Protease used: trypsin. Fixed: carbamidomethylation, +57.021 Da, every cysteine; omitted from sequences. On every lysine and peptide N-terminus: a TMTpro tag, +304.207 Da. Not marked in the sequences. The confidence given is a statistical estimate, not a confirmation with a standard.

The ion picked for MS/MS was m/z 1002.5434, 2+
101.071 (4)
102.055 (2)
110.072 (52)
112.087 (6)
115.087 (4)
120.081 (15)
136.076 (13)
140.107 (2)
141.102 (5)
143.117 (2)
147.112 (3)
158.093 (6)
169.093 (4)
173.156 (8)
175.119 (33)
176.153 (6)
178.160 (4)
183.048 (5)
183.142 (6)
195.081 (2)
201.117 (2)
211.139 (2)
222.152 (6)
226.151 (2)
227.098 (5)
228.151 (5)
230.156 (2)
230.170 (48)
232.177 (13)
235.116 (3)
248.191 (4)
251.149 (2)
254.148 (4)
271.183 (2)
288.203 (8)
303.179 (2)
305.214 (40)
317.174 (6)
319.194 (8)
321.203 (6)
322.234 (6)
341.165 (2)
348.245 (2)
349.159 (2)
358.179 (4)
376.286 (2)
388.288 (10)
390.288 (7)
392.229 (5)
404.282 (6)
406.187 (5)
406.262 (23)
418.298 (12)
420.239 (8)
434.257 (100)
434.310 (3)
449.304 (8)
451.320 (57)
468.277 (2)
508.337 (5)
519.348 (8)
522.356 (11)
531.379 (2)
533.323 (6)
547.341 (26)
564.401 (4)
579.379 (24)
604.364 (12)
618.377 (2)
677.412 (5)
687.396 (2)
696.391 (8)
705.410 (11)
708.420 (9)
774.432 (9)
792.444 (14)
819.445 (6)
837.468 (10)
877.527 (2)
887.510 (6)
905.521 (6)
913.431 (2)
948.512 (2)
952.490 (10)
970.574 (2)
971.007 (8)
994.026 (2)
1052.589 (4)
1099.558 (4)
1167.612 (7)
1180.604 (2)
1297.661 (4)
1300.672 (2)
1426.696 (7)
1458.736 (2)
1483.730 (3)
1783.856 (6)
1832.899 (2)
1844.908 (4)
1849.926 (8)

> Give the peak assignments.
[(451.320, "y1"), (522.356, "y2"), (579.379, "y3"), (708.420, "y4"), (837.468, "y5"), (952.490, "y6"), (1099.558, "y7"), (434.257, "b1"), (547.341, "b2"), (604.364, "b3"), (705.410, "b4"), (792.444, "b5"), (905.521, "b6"), (1052.589, "b7"), (1167.612, "b8"), (687.396, "b4-H2O"), (774.432, "b5-H2O"), (887.510, "b6-H2O"), (406.262, "a1"), (519.348, "a2"), (677.412, "a4"), (877.527, "a6"), (994.026, "parent-NH3^2"), (102.055, "imm. E"), (120.081, "imm. F"), (305.214, "tag ion")]

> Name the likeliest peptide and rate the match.
EIGTSLFDEEGAK
Estimated confidence: very high

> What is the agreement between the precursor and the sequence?
m/z (calc) = 1002.5427; error = +0.7 ppm.

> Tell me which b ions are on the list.
b1, b2, b3, b4, b5, b6, b7 and b8.

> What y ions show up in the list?
y1, y2, y3, y4, y5, y6 and y7.

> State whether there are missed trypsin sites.
Zero.